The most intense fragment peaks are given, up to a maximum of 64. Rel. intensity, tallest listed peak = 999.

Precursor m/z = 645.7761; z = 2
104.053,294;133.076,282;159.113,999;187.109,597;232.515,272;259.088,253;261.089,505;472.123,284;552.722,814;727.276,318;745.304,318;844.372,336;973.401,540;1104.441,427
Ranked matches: {"SVMEVEKNDHC": "99%"}
PTMs: none
Formula: C51H83N15O20S2
Calculated monoisotopic mass: 1289.5380 Da
Precursor mass error: -0.3 ppm
From protein: 3-methyl-2-oxobutanoate dehydrogenase subunit VorB (CPZ25_019420, A0A4P9CEP2)
Location: 344-354
Protein's organism: Eubacterium maltosivorans
Observed mass: 1289.538 Da
Order not fixed by the main ion series: S1-V2, E6-D9, H10-C11
Fragment annotation: {"259.088": "y2", "745.304": "y6", "844.372": "y7", "973.401": "y8", "1104.441": "y9", "552.722": "y9++", "187.109": "b2", "727.276": "y6-H2O", "159.113": "a2", "261.089": "internal ME", "104.053": "M immonium"}

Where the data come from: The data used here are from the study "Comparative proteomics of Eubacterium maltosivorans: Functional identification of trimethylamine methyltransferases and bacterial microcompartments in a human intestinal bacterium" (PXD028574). In terms of species, the sample is from Eubacterium maltosivorans. Sample conditions: material: cells; medium: basal medium with 2.5 g/L peptone and 2.5 g/L yeast extract; treatment: betaine; dose: 20 mM; time: late exponential phase. Digestion protease: trypsin. Tandem mass spectra were obtained on Orbitrap Exploris 480 by means of HCD fragmentation.